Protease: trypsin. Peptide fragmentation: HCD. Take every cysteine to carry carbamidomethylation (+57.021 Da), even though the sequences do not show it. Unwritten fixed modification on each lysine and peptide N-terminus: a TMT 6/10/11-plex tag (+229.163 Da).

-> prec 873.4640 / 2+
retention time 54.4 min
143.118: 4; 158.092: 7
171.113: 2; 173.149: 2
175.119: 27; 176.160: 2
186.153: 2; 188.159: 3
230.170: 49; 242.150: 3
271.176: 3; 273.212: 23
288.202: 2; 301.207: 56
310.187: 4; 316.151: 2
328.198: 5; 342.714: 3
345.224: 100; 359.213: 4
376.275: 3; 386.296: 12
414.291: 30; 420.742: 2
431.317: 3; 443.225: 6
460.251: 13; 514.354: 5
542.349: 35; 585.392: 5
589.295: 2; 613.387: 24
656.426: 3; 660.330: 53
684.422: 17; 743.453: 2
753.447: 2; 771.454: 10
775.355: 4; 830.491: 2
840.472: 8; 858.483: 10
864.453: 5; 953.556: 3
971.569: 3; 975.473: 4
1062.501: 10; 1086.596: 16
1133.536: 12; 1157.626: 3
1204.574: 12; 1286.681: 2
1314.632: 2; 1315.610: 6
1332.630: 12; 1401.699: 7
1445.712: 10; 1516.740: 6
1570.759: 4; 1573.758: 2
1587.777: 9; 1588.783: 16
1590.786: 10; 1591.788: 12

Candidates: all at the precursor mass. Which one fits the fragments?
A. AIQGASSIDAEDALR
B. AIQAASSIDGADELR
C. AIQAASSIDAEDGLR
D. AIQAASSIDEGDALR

AIQAASSIDAEDGLR, listed as C. Matched ions (b and y): 8 for A, 19 for B, 25 for C and 19 for D.

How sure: 0.99
Peak labels: 175.119 is y1 | 288.202 is y2 | 345.224 is y3 | 460.251 is y4 | 589.295 is y5 | 660.330 is y6 | 775.355 is y7 | 975.473 is y9 | 1062.501 is y10 | 1133.536 is y11 | 1204.574 is y12 | 1332.630 is y13 | 1445.712 is y14 | 301.207 is b1 | 414.291 is b2 | 542.349 is b3 | 613.387 is b4 | 684.422 is b5 | 771.454 is b6 | 858.483 is b7 | 971.569 is b8 | 1086.596 is b9 | 1157.626 is b10 | 1286.681 is b11 | 1401.699 is b12 | 158.092 is y1-NH3 | 271.176 is y2-NH3 | 328.198 is y3-NH3 | 443.225 is y4-NH3 | 1314.632 is y13-H2O | 1315.610 is y13-NH3 | 753.447 is b6-H2O | 840.472 is b7-H2O | 953.556 is b8-H2O | 273.212 is a1 | 386.296 is a2 | 514.354 is a3 | 585.392 is a4 | 656.426 is a5 | 830.491 is a7 | 864.453 is precursor-H2O²⁺ | 143.118 is int(GL-CO) | 171.113 is int(GL) | 242.150 is int(IQ) | 316.151 is int(SID) | 230.170 is cleaved tag